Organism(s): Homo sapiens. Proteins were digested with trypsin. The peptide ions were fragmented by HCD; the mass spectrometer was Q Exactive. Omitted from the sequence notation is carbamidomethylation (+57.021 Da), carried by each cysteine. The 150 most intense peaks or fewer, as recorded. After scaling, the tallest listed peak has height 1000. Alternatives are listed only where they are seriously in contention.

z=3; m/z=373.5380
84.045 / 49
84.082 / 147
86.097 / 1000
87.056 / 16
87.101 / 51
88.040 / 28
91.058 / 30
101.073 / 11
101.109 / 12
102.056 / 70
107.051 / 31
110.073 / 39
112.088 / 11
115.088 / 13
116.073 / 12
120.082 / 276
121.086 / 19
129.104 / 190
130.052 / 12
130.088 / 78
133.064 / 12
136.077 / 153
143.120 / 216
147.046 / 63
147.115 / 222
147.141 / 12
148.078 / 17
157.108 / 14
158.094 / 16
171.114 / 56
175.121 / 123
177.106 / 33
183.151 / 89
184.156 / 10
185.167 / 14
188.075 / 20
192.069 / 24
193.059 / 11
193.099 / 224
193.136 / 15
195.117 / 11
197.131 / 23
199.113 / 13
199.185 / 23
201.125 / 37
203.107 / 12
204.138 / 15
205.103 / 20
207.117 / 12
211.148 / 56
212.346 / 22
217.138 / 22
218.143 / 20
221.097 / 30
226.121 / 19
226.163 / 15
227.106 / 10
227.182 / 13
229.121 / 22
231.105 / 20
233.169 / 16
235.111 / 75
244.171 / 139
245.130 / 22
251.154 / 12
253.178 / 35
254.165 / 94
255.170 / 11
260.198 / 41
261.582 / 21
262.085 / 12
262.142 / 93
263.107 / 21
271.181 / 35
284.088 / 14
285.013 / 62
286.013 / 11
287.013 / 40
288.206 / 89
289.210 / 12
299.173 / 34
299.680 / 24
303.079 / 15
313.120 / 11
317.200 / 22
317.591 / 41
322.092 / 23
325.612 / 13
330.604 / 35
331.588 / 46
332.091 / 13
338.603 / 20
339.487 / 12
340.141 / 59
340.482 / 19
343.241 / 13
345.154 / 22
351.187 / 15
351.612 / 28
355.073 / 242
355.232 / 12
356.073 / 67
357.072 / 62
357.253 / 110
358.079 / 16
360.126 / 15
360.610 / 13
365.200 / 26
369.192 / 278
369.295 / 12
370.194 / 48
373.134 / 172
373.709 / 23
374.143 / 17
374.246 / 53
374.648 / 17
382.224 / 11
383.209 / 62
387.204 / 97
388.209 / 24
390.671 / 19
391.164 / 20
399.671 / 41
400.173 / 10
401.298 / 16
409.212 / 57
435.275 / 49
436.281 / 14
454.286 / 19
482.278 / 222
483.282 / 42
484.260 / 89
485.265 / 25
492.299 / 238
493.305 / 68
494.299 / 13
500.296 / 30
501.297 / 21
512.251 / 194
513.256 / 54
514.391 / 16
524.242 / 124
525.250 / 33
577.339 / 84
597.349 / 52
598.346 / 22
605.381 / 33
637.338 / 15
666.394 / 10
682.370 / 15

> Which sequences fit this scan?
1. RPDLIDFDK, 0.99

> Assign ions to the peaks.
147.12 = y1 | 262.14 = y2 | 409.21 = y3 | 524.24 = y4 | 254.17 = b2 | 369.19 = b3 | 482.28 = b4 | 129.10 = y1-H2O | 130.09 = y1-NH3 | 454.29 = a4 | 84.08 = imm(K-NH3) | 86.10 = imm(L/I) | 88.04 = imm(D) | 101.11 = imm(K) | 112.09 = imm(R-NH3) | 120.08 = imm(F) | 87.10 = imm(L/I) isotope | 121.09 = imm(F) isotope | 255.17 = b2 isotope | 370.19 = b3 isotope | 483.28 = b4 isotope

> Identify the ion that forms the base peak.
m/z 86.097, ion imm(L/I), the immonium ion of leucine or isoleucine.

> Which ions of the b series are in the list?
b2, b3 and b4.

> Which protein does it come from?
Spectrin beta chain, erythrocytic (SPTB, P11277), residues 216 to 224 (other genes whose proteins hold it: 1).